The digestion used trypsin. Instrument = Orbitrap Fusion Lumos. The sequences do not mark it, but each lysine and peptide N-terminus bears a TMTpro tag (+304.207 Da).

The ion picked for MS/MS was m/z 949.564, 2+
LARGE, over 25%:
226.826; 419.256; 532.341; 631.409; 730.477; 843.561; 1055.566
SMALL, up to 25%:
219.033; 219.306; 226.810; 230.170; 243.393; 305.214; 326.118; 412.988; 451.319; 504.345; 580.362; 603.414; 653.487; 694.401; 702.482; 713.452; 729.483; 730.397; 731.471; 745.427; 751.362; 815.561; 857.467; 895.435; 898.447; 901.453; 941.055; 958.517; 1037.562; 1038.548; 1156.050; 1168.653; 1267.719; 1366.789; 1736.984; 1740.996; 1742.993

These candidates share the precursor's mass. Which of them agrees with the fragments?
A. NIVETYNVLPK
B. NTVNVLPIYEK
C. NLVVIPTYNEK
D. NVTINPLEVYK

C: NLVVIPTYNEK. For the b and y ions, the match counts are 6 for A, 3 for B, 14 for C and 3 for D.

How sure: 0.99
Matched peaks:
451.319 y1
580.362 y2
694.401 y3
857.467 y4
958.517 y5
1055.566 y6
1168.653 y7
1267.719 y8
1366.789 y9
419.256 b1
532.341 b2
631.409 b3
730.477 b4
843.561 b5
1037.562 y6-H2O
1038.548 y6-NH3
713.452 b4-NH3
504.345 a2
603.414 a3
702.482 a4
815.561 a5
941.055 parent-NH3^2
305.214 whole tag